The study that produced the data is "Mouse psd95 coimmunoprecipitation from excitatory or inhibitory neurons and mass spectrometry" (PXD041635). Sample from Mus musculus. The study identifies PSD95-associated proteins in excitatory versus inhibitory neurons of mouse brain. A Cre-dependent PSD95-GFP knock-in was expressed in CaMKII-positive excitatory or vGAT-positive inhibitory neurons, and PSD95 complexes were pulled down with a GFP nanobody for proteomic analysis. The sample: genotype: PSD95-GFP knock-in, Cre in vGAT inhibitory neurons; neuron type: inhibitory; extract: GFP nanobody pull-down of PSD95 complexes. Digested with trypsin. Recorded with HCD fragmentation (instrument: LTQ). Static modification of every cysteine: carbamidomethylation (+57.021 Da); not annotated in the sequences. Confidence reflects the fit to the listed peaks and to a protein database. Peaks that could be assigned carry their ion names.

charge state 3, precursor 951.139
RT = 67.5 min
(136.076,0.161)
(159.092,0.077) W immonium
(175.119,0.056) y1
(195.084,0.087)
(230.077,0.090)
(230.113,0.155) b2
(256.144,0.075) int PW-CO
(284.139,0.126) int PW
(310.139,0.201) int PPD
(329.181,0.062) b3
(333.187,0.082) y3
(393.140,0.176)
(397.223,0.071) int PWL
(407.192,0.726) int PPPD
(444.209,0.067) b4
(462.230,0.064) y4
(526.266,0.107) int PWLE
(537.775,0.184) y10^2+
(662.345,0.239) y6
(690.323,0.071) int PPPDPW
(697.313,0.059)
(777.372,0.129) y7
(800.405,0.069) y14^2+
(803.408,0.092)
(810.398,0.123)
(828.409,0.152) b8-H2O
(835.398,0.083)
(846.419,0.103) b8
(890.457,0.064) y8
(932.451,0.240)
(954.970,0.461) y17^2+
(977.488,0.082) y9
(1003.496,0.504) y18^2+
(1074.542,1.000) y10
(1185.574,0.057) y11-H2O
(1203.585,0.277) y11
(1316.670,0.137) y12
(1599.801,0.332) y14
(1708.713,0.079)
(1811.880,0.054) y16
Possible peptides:
1) TQVDTSTLPPPDPWLEPSLDTVETGR - almost certain, 99%
Modifications: none
Calculated mass: 2850.3923 Da
Cleavages seen: 17 of 25
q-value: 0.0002
Taxon: Mus musculus
Order not fixed by the main ion series: T1-Q2, T5-L8, P11-D12, P13-W14, T21-V22, T24-G25